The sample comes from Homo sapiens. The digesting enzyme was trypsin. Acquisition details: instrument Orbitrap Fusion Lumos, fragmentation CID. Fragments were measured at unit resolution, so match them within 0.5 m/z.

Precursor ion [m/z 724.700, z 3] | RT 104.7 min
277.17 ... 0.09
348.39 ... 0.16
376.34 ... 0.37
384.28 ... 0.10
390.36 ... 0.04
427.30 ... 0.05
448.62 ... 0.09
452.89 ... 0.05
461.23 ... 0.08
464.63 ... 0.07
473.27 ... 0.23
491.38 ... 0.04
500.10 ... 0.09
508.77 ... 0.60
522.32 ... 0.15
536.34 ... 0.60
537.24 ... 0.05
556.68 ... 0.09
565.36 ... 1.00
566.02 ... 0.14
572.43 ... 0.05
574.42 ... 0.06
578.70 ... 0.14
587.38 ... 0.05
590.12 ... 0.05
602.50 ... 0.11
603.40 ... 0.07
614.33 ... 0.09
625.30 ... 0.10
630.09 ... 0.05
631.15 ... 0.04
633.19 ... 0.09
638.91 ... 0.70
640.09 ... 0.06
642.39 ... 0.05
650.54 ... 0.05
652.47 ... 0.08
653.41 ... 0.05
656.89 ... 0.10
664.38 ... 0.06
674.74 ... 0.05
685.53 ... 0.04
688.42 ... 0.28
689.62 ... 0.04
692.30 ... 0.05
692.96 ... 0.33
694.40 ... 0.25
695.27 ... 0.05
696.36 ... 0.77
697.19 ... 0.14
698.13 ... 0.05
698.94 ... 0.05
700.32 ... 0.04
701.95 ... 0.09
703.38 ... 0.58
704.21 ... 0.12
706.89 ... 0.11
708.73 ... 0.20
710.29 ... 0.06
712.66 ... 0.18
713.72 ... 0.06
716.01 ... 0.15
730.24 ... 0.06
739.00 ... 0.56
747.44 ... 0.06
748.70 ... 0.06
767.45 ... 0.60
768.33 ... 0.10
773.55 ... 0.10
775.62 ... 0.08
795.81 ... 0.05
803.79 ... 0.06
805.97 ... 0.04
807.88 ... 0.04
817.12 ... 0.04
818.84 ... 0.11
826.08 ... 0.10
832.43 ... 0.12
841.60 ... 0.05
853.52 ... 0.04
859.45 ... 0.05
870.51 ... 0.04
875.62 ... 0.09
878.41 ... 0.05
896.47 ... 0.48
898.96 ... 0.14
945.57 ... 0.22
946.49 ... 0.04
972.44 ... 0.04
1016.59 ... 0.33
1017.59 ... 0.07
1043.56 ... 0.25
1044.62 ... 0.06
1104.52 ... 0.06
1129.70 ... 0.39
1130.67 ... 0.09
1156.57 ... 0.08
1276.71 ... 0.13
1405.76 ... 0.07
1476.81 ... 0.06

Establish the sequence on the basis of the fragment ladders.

The precursor is at m/z 724.700, its charge is 3+, and its neutral mass is 2171.078 Da.

We read the y series from the C-terminus, starting from water plus a proton (19.018):
y1 376.34: +357.32 = K(+229.16)
y2 536.34: +160.00 = C(+57.02)
y3 696.36: +160.02 = C(+57.02)
y4 767.45: +71.09 = A
y5 896.47: +129.02 = E
y6 1043.56: +147.09 = F
y7 1156.57: +113.01 = L/I
From the last y ion to the intact peptide (MH+): 1015.52 = a gap, not read here

b ions read from the N-terminal end; the starting point is a proton (1.007):
b? 574.42: +573.41 = a gap, not read here
b? 832.43: +258.01 = a mass that would fit E + E
b? 945.57: +113.14 = L/I
b? 1016.59: +71.02 = A
b? 1129.70: +113.11 = L/I
b? 1276.71: +147.01 = F
b? 1405.76: +129.05 = E
b? 1476.81: +71.05 = A
Remaining mass between the last b ion and MH+ - H2O: 677.26 = a gap, not read here

These singly charged ions give only part of the sequence: <gap 573.41><gap 258.01>LALFEAC[Carbamidomethyl]C[Carbamidomethyl]K[TMT6plex]. L = Leu or Ile.

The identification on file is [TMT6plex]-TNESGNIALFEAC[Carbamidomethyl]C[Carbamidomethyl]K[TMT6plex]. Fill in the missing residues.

573.41: [TMT6plex]-TNE, 573.296 by calculation
258.01: SGN, 258.096 by calculation
Total: 2171.076 Da calculated, 2171.078 Da from the precursor.

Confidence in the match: almost certain
Assigned peaks:
376.34	y1
536.34	y2
696.36	y3
767.45	y4
384.28	y4++
896.47	y5
1043.56	y6
522.32	y6++
1156.57	y7
578.70	y7++
614.33	y8++
574.42	b3
832.43	b6
945.57	b7
473.27	b7++
1016.59	b8
508.77	b8++
1129.70	b9
565.36	b9++
1276.71	b10
638.91	b10++
1405.76	b11
703.38	b11++
1476.81	b12
739.00	b12++
818.84	b13++
898.96	b14++
878.41	y5-H2O
427.30	b2-H2O
700.32	b5-H2O
500.10	b8-H2O++
694.40	b11-H2O++
537.24	y2 iso1
697.19	y3 iso1
768.33	y4 iso1
946.49	b7 iso1
1017.59	b8 iso1
1044.62	y6 iso1
1130.67	b9 iso1